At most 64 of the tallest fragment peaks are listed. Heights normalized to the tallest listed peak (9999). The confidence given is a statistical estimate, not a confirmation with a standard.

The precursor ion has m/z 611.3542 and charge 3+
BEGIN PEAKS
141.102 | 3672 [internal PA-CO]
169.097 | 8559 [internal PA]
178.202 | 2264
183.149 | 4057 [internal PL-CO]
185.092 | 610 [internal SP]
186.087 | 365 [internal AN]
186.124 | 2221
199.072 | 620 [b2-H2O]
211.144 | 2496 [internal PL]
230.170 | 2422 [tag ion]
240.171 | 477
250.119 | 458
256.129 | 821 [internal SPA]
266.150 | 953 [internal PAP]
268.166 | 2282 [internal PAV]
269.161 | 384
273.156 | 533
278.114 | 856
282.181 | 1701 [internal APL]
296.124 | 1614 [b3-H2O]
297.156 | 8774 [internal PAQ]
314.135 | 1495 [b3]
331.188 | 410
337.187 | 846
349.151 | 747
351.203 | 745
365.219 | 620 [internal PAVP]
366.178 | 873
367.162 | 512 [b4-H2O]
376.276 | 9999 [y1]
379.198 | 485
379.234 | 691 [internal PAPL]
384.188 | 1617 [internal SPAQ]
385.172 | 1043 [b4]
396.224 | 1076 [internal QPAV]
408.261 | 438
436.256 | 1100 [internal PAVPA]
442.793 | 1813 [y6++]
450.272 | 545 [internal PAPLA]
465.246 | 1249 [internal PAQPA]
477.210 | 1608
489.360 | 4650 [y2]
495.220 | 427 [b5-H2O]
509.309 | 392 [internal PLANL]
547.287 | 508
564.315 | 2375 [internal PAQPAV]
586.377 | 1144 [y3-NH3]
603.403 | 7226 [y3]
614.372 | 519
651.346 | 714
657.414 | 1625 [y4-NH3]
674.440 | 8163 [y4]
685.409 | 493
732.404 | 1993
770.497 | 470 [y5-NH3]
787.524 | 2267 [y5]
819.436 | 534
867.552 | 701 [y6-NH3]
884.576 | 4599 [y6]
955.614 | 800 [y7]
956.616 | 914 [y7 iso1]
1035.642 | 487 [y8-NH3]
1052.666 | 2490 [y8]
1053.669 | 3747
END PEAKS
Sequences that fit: {"[Acetyl]-SSPAQPAVPAPLANLK[TMT6plex]": "99%"}
Modifications: acetylation on the N-terminus and a TMT 6/10/11-plex tag on K16
Share of listed intensity explained: 82%
Bond coverage: 10 of 15
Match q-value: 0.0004
Protein match: Aldehyde dehydrogenase, cytosolic 1 (Aldh1a7, O35945)
Species: Mus musculus
Order not fixed by the main ion series: S1-P3, Q5-V8

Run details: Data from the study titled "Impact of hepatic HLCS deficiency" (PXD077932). The sample derives from Mus musculus. Conditions of this sample: run type: fraction series; material: liver; genotype: Hlcs floxed; time: 24 h fasted; tmt mix: eGFP-injected control and iCre-injected Hlcs liver knockout; fraction: 3. The digesting enzyme was trypsin. Acquired on Orbitrap Fusion Lumos with HCD.